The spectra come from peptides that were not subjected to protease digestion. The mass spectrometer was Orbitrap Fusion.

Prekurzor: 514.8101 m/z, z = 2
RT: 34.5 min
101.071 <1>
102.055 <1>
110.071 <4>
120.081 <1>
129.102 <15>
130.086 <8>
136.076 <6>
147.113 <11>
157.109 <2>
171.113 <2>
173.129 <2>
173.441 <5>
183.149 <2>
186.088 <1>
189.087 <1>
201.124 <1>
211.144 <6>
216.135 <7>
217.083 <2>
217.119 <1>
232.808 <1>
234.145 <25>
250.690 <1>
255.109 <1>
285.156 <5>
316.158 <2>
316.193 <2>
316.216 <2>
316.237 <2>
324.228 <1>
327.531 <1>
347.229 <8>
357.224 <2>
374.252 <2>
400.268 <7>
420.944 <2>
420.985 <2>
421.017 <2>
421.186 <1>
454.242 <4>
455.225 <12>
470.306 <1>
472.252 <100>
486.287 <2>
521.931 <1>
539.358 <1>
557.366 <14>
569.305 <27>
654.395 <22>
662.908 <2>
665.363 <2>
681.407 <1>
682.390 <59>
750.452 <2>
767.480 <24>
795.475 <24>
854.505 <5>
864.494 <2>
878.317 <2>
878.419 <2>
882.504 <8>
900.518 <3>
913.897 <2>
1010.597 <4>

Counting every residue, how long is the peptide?
The peptide is 9 residues long.

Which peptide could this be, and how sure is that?
#1 RTVDPLLSK | 99%

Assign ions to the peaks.
147.113 y1, 234.145 y2, 347.229 y3, 557.366 y5, 357.224 b3, 472.252 b4, 569.305 b5, 285.156 b5 2+, 682.390 b6, 795.475 b7, 882.504 b8, 129.102 y1-H2O, 130.086 y1-NH3, 216.135 y2-H2O, 217.119 y2-NH3, 539.358 y5-H2O, 854.505 y8-H2O, 454.242 b4-H2O, 455.225 b4-NH3, 665.363 b6-NH3, 864.494 b8-H2O, 654.395 a6, 767.480 a7, 173.129 internal-TV-CO, 183.149 internal-PL-CO, 201.124 internal-TV, 211.144 internal-PL, 324.228 internal-PLL

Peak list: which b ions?
b3, b4, b5, b6, b7 and b8.

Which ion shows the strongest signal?
At m/z 472.252 the ion is b4, which denotes the first 4 residues (RTVD), charge 1+.

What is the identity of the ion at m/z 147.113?
m/z 147.113 is labelled y1, which refers to the last residue (K), charge 1+.